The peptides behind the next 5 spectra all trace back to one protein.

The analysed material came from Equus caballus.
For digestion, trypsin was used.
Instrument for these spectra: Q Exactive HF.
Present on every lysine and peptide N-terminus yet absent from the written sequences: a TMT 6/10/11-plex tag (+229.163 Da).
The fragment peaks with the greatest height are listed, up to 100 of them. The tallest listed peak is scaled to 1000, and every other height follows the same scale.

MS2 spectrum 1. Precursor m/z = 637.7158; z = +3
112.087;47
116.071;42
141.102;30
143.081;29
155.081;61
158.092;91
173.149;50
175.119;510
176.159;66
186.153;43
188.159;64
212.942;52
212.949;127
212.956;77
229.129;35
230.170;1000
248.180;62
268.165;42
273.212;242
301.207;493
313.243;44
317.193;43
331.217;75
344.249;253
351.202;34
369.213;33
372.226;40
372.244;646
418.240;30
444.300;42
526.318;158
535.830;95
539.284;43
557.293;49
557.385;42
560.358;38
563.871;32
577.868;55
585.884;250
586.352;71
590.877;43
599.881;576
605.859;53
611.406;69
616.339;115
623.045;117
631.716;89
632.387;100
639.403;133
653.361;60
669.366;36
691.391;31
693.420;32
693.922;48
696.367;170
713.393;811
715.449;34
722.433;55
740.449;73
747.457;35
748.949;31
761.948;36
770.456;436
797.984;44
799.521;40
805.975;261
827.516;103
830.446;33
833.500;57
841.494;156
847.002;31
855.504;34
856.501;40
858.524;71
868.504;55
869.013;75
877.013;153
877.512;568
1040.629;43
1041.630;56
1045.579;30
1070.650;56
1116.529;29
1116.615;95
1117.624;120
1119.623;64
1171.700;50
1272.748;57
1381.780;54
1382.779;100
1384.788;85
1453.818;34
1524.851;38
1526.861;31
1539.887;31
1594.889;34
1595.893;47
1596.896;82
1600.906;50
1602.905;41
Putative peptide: AAPGLTTKPPTTAAR
Posterior probability: 0.99
Identified fragments: immonium R-NH3 (112.087), int. AA (143.081), int. PG (155.081), y1-NH3+ (158.092), y1+ (175.119), y2-NH3+ (229.129), cleaved tag (230.170), int. PGL (268.165), a1+ (273.212), b1+ (301.207), y3+ (317.193), a2+ (344.249), int. PGLT (369.213), b2+ (372.244), y4+ (418.240), b4+ (526.318), y8++ (535.830), int. PPTTAA (539.284), int. TTK (560.358), y9++ (586.352), b8-H2O++ (590.877), b8++ (599.881), a5+ (611.406), y6+ (616.339), prec-H2O+++ (631.716), b5+ (639.403), y11++ (693.420), y11++ 13C (693.922), y7-NH3+ (696.367), y7+ (713.393), b6-H2O+ (722.433), b6+ (740.449), b11++ (747.457), y13-NH3++ (761.948), y13++ (770.456), b12++ (797.984), y14++ (805.975), int. PGLTTK (827.516), b13++ (833.500), b7+ (841.494), b14++ (869.013), y8+ (1070.650), y9+ (1171.700), y10+ (1272.748)

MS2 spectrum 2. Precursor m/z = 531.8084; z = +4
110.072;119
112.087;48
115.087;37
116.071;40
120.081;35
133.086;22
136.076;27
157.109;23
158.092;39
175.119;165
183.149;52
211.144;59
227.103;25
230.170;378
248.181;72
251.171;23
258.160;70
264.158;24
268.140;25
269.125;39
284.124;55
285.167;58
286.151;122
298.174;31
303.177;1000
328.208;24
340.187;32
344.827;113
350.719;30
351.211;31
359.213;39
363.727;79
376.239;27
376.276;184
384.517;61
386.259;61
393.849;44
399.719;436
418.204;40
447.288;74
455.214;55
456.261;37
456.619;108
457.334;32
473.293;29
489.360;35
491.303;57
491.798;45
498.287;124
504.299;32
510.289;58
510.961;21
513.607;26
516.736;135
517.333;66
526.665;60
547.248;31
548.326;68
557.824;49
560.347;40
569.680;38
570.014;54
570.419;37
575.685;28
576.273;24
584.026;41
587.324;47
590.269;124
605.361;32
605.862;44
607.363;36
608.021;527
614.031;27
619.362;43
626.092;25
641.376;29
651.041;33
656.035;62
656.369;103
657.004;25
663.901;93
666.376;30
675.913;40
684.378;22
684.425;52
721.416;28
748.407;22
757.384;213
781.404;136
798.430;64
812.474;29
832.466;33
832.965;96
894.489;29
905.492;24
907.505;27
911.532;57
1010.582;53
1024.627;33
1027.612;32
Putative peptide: ERPADIVKPLEDQR
Posterior probability: 0.99
Identified fragments: immonium R-NH3 (112.087), y1-H2O+ (157.109), y1-NH3+ (158.092), y1+ (175.119), int. PL-CO (183.149), int. PL (211.144), cleaved tag (230.170), b2++ (258.160), int. PAD (284.124), y2-H2O+ (285.167), y2-NH3+ (286.151), b3-NH3++ (298.174), y2+ (303.177), int. PLE (340.187), b1+ (359.213), b5++ (399.719), y3+ (418.204), int. PLED (455.214), b6++ (456.261), b8+++ (456.619), int. VK (457.334), b2-NH3+ (498.287), b10+++ (526.665), y4+ (547.248), y7++ (557.824), b11+++ (569.680), b11+++ 13C (570.014), int. IVK (570.419), y8++ (607.363), b12+++ (608.021), y9++ (663.901), b4-NH3+ (666.376), b8-NH3++ (675.913), b8++ (684.425), y10++ (721.416), y6+ (757.384), b5-NH3+ (781.404), b5+ (798.430), b6-NH3+ (894.489), b7+ (1010.582)

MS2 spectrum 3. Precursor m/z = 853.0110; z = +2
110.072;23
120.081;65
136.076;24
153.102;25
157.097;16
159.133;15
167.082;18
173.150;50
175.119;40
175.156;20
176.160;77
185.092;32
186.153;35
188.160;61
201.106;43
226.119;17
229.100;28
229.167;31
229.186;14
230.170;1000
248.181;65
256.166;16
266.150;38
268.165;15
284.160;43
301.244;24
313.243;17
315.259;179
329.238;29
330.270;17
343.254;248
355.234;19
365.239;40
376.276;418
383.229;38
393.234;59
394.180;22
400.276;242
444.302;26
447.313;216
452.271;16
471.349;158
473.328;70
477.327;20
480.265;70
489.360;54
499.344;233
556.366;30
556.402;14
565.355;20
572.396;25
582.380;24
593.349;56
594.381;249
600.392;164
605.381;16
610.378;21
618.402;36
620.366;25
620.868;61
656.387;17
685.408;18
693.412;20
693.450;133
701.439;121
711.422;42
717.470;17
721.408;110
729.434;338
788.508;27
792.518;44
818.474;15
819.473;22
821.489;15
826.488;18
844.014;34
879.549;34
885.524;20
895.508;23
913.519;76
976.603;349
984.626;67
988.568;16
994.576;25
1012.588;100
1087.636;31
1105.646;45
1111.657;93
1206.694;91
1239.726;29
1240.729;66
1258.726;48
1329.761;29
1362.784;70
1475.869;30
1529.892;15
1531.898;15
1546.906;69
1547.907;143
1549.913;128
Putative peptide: LGVTEPSVVFAK
Posterior probability: 0.99
Identified fragments: immonium F (120.081), int. GV (157.097), int. PS-H2O (167.082), int. PS (185.092), cleaved tag (230.170), int. PSV-H2O (266.150), int. PSV (284.160), a1+ (315.259), b1+ (343.254), y1+ (376.276), int. PSVV (383.229), b2+ (400.276), y2+ (447.313), a3+ (471.349), b3+ (499.344), a4+ (572.396), b4-H2O+ (582.380), y3+ (594.381), b4+ (600.392), y4+ (693.450), a5+ (701.439), b5-H2O+ (711.422), b5+ (729.434), y5+ (792.518), b6+ (826.488), prec-H2O++ (844.014), y6+ (879.549), a7+ (885.524), b7-H2O+ (895.508), b7+ (913.519), y7+ (976.603), b8-H2O+ (994.576), b8+ (1012.588), y8-H2O+ (1087.636), y8+ (1105.646), b9+ (1111.657), y9+ (1206.694), b10+ (1258.726), b11+ (1329.761), y11+ (1362.784)
Probable co-eluting peptide: YSLQPVAVELK, charge 2, m/z 853.01; its peaks: b2+ (480.265), y2+ (489.360), b3+ (593.349), y3+ (618.402), y4+ (717.470), b4+ (721.408), y5+ (788.508), y7+ (984.626), b7+ (988.568)

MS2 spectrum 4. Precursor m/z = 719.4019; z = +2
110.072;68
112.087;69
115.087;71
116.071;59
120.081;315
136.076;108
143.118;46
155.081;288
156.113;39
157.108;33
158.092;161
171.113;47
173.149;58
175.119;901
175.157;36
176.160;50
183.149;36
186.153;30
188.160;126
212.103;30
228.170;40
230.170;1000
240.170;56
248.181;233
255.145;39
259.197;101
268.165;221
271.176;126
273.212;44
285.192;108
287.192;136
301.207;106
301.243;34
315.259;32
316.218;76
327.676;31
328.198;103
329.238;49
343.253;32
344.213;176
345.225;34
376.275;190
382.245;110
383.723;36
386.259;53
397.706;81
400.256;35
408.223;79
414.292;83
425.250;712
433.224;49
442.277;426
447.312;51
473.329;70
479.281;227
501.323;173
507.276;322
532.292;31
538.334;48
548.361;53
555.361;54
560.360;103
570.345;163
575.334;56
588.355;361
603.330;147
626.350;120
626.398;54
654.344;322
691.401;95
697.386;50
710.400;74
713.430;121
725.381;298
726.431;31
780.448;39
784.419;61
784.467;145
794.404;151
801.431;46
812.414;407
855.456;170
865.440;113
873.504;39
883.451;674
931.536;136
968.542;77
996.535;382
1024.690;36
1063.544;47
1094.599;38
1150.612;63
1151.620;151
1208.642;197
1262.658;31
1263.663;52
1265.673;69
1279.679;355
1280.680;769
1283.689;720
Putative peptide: GGYFASALPGLR
Posterior probability: 0.99
Identified fragments: immonium R-NH3 (112.087), immonium F (120.081), immonium Y (136.076), int. GL-CO (143.118), int. PG (155.081), y1-H2O+ (157.108), y1-NH3+ (158.092), int. GL (171.113), y1+ (175.119), cleaved tag (230.170), a1+ (259.197), int. LPG (268.165), y2-NH3+ (271.176), b1+ (287.192), a2+ (316.218), y3-NH3+ (328.198), b2+ (344.213), y3+ (345.225), y4-NH3+ (425.250), y4+ (442.277), a3+ (479.281), b3+ (507.276), y5-NH3+ (538.334), y5+ (555.361), a4+ (626.350), y6+ (626.398), b4+ (654.344), a5+ (697.386), prec-H2O++ (710.400), y7+ (713.430), b5+ (725.381), a6+ (784.419), y8+ (784.467), b6-H2O+ (794.404), b6+ (812.414), a7+ (855.456), b7-H2O+ (865.440), b7+ (883.451), y9+ (931.536), a8+ (968.542), b8+ (996.535), y10+ (1094.599), b10+ (1150.612), y11+ (1151.620)
Probable co-eluting peptide: STGGAPTFNITVTMTAK, charge 3, m/z 719.06; its peaks: y1+ (376.275), y2+ (447.312), b4+ (532.292), y3+ (548.361), b5+ (603.330), y5+ (780.448), b7+ (801.431)

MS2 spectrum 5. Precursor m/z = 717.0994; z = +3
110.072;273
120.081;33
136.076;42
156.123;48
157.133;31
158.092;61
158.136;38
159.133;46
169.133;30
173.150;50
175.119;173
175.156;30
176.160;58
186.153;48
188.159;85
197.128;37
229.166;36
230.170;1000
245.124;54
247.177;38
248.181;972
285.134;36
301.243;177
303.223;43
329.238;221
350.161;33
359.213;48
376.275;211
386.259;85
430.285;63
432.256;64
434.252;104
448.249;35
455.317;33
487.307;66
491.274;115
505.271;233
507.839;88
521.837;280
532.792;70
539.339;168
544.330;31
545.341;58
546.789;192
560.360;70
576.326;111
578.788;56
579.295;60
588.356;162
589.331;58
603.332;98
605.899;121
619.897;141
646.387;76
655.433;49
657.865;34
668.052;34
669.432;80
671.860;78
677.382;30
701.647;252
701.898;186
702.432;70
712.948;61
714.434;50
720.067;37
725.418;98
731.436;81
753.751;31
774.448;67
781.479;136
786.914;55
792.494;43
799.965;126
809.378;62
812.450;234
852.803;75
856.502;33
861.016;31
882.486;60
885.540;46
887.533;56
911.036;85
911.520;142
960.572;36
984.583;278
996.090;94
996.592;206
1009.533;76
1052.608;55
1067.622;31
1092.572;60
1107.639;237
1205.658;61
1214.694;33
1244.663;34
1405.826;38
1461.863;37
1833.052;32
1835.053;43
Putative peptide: VTGTPKPVVSWYK
Posterior probability: 0.99
Identified fragments: immonium Y (136.076), cleaved tag (230.170), a1+ (301.243), b1+ (329.238), y1+ (376.275), b2+ (430.285), b3+ (487.307), b6++ (521.837), y2+ (539.339), a4+ (560.360), b4+ (588.356), b8++ (619.897), b9++ (669.432), b10++ (712.948), y3+ (725.418), y9++ (781.479), y4+ (812.450), y12++ (911.036), y5+ (911.520), y7+ (1107.639)

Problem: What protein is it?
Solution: Obscurin (OBSCN, A0A9L0SKN7).